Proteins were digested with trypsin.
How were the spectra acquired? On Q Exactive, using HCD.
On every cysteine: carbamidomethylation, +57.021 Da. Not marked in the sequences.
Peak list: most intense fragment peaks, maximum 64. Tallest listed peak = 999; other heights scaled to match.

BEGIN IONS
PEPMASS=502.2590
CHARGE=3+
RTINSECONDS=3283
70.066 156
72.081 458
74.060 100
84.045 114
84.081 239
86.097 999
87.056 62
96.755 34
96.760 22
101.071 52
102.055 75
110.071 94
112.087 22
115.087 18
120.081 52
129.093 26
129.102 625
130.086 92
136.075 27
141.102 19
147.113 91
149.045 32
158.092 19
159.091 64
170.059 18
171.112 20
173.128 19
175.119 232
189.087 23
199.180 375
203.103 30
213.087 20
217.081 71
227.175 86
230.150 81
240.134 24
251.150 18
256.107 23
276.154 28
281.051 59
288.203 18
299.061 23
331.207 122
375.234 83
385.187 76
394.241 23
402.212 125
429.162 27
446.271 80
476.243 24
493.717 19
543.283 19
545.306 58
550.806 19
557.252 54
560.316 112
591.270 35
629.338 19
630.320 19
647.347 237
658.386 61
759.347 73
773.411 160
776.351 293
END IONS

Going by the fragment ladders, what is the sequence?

At charge 3+, a precursor m/z of 502.2590 gives a neutral mass of 1503.755 Da.

From a start of water plus a proton (19.018), the y ions read from the C-terminal end:
y1 175.119: +156.101 = R
y2 288.203: +113.084 = L/I
y3 375.234: +87.031 = S
y4 446.271: +71.037 = A
y5 560.316: +114.045 = N
y6 647.347: +87.031 = S
MH+ exceeds the last y ion by 857.42, corresponding to a stretch that the mass alone does not identify

b ladder as read from the N-terminus, with a proton (1.007) as the base:
b2 203.103: +202.096 = possibly A + M, or T + T (order not shown)
b(n) 543.283: +340.180 = a stretch that the mass alone does not identify
b(n) 630.320: +87.037 = S
b(n) 759.347: +129.027 = E

Joining the ladders at b 759.347 and y 647.347: 99.08 = V

From these steps alone: {202.096}{340.180}SEVSNASLR. Leu and Ile weigh the same, so both are written L.

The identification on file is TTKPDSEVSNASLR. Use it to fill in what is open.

Gap 202.096 -> TT (202.095)
Gap 340.180 -> KPD (340.175)
The peptide's calculated mass is 1503.753 Da.

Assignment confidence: firm
Fragment matches:
70.066,P immonium
72.081,V immonium
74.060,a1
84.045,E-18 immonium
84.081,K-17 immonium
86.097,L/I immonium
87.056,N immonium
102.055,E immonium
112.087,R-17 immonium
158.092,y1-17
175.119,y1
189.087,int. SE-28
203.103,b2
213.087,int. PD
217.081,int. SE
230.150,int. TK
288.203,y2
375.234,y3
429.162,int. PDSE
446.271,y4
543.283,b5
557.252,b11-17^2
560.316,y5
629.338,y6-18
630.320,b6
647.347,y6
759.347,b7